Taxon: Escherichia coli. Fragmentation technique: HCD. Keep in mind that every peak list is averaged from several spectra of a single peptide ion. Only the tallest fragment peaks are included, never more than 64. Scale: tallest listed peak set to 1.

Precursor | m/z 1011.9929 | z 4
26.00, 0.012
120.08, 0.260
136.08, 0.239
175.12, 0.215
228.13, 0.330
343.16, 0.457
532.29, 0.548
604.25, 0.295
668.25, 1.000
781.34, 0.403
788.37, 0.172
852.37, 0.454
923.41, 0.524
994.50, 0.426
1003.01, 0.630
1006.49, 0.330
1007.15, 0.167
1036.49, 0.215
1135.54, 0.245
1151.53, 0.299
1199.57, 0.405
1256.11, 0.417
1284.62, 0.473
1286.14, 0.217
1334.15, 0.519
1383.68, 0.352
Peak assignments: 175.12: y1 +R, 668.25: y5, 781.34: y6 +I, 852.37: y7 +A, 923.41: y8 +A, 1036.49: y9 +I, 1151.53: y10 +D, 1199.57: b21^2, 1256.11: b22^2 +I, 1284.62: b23^2 +G, 1334.15: b24^2 +V, 1383.68: b25^2 +V, 604.25: y5-64, 788.37: y7-64, 228.13: internal VQ, 343.16: internal VQD
Call: ELEAAM[Oxidation]RDDTILVSIMHVNNEIGVVQDIAAIGEM[Oxidation]C[Carbamidomethyl]R
Probability: 0.45
Other possibilities: ELEAAMRDDTILVSIM[Oxidation]HVNNEIGVVQDIAAIGEM[Oxidation]C[Carbamidomethyl]R (0.40)
The peaks do not settle the modification site.
Organism: Escherichia coli